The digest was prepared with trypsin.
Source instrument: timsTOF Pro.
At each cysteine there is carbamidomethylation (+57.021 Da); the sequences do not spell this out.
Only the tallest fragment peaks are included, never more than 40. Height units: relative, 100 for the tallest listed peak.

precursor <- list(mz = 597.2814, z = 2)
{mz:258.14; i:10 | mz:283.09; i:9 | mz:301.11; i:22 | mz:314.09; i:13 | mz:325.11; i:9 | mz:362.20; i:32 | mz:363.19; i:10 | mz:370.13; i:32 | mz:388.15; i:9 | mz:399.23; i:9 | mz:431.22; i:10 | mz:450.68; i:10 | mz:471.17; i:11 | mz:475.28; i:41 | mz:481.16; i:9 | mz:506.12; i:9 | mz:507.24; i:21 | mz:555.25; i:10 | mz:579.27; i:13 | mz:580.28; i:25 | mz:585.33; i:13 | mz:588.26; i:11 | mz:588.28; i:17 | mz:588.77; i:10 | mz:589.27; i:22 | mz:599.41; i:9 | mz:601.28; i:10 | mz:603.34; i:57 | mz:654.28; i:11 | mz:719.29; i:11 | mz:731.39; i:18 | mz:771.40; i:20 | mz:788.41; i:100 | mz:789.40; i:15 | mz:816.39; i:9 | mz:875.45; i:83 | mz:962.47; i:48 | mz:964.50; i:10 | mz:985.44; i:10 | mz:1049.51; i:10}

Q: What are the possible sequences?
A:
  SGSSSGQQISGAK	almost certain, 99%

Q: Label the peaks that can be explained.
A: 258.14: y3-NH3, 301.11: b4-H2O, 362.20: y4, 475.28: y5, 585.33: y6-H2O, 588.28: precursor-H2O^2, 588.77: precursor-NH3^2, 603.34: y6, 719.29: b8, 731.39: y7, 771.40: y8-NH3, 788.41: y8, 875.45: y9, 962.47: y10, 1049.51: y11

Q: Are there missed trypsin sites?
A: No.

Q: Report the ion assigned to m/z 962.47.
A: Assignment for m/z 962.47: y10, i.e. the last 10 residues (SSGQQISGAK), charge 1+.

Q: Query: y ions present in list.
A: y4, y5, y6, y7, y8, y9, y10 and y11.